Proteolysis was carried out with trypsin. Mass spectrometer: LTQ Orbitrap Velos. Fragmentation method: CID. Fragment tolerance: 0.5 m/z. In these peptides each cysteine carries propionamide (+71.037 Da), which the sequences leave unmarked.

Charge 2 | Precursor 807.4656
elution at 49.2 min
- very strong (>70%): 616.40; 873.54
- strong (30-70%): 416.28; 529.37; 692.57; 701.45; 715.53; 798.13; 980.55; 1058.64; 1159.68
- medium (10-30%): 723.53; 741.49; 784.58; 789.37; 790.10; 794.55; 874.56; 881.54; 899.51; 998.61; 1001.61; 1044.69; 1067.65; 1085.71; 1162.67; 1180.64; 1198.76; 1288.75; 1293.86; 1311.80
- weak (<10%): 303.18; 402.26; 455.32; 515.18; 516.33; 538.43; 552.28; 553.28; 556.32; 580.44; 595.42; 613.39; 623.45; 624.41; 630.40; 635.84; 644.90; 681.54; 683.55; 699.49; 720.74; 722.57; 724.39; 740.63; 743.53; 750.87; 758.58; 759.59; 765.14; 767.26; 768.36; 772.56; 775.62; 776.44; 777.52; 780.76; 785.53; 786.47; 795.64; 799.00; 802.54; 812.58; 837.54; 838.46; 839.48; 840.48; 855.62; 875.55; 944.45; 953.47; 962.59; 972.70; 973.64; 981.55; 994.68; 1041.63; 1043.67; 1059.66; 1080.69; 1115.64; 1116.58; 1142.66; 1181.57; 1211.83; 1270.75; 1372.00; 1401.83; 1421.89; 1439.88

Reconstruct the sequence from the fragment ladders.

The neutral mass is 1612.917 Da for the 2+ precursor at m/z 807.4656.

y fragments, read from the C-terminus, starting with one water and one proton (19.018):
y2 303.18: +284.16 = a gap that may be F + H, or H + M(+15.99), or K/Q + R (this step gives no order)
y3 416.28: +113.10 = L/I
y4 529.37: +113.09 = L/I
y5 616.40: +87.03 = S
y6 715.53: +99.13 = V
y7 802.54: +87.01 = S
y8 873.54: +71.00 = A
y9 1001.61: +128.07 = K/Q
y10 1058.64: +57.03 = G
y11 1159.68: +101.04 = T
y12 1288.75: +129.07 = E
y13 1401.83: +113.08 = L/I
Last y -> MH+ (whole peptide): 212.09 = a gap that may be D + P, or L/I + V (this step gives no order)

For the b series, read from the N-terminus and start from a proton (1.007):
b? 455.32: +454.31 = unidentified residues
b? 556.32: +101.00 = T
b? 613.39: +57.07 = G
b? 741.49: +128.10 = K/Q
b? 812.58: +71.09 = A
b? 899.51: +86.93 = S
b? 998.61: +99.10 = V
b? 1085.71: +87.10 = S
b? 1198.76: +113.05 = L/I
b? 1311.80: +113.04 = L/I
b? 1439.88: +128.08 = K/Q
From the end of the b ladder to the whole peptide (MH+, less water): 156.03 = R

Result: (212.09 Da)LETG(K/Q)ASVSLL(K/Q)R, incomplete where a mass is shown. Any L could be I.

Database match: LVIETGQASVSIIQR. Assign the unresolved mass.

Gap 212.09 -> LV (212.152)
Its calculated mass is 1612.915 Da, and the precursor gives 1612.917.

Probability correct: 99%
Assignments: 616.40 -> y5; 873.54 -> y8; 1058.64 -> y10; 980.55 -> b10-H2O; 798.13 -> p-H2O^2; 701.45 -> y13^2; 416.28 -> y3; 1159.68 -> y11; 529.37 -> y4; 692.57 -> y13-H2O^2; 715.53 -> y6; 1180.64 -> b12-H2O; 998.61 -> b10; 1001.61 -> y9; 1288.75 -> y12; 1085.71 -> b11; 874.56 -> y8 13C; 741.49 -> b7; 881.54 -> b9-H2O; 1198.76 -> b12; 794.55 -> b8-H2O; 1311.80 -> b13; 899.51 -> b9; 784.58 -> y7-H2O or a8; 1067.65 -> b11-H2O; 723.53 -> b7-H2O; 1293.86 -> b13-H2O; 303.18 -> y2; 644.90 -> y12^2; 802.54 -> y7; 1439.88 -> b14; 556.32 -> b5; 855.62 -> y8-H2O; 455.32 -> b4; 613.39 -> b6; 1059.66 -> y10 13C; 1401.83 -> y13; 1270.75 -> y12-H2O; 595.42 -> b6-H2O; 1421.89 -> b14-H2O; 1181.57 -> b12-H2O 13C; 538.43 -> b5-H2O; 795.64 -> b8-H2O 13C; 1041.63 -> y10-NH3; 812.58 -> b8; 1142.66 -> y11-NH3